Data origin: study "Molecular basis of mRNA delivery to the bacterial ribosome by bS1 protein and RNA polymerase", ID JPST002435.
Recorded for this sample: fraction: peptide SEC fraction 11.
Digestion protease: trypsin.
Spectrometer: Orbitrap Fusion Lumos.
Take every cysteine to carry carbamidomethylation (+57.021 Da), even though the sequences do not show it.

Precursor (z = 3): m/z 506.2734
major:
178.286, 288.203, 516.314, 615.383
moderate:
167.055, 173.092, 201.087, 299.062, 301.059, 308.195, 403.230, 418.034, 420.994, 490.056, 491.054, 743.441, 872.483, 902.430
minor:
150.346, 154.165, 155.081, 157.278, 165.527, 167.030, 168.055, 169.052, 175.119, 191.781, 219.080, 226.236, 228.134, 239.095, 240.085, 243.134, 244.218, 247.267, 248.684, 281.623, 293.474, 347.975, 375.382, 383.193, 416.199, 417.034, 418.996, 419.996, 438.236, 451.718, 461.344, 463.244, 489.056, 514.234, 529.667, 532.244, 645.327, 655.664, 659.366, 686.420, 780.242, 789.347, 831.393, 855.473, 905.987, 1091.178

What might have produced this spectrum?
AEISMLEGAVLDIR
Est. probability: 99%

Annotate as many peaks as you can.
173.092 a2, 175.119 y1, 201.087 b2, 219.080 internal SM, 228.134 internal GAV, 243.134 internal EI, 288.203 y2, 308.195 y5++, 383.193 b4-H2O, 403.230 y3, 514.234 b5-H2O, 516.314 y4, 532.244 b5, 615.383 y5, 645.327 b6, 686.420 y6, 743.441 y7, 831.393 b8, 872.483 y8, 902.430 b9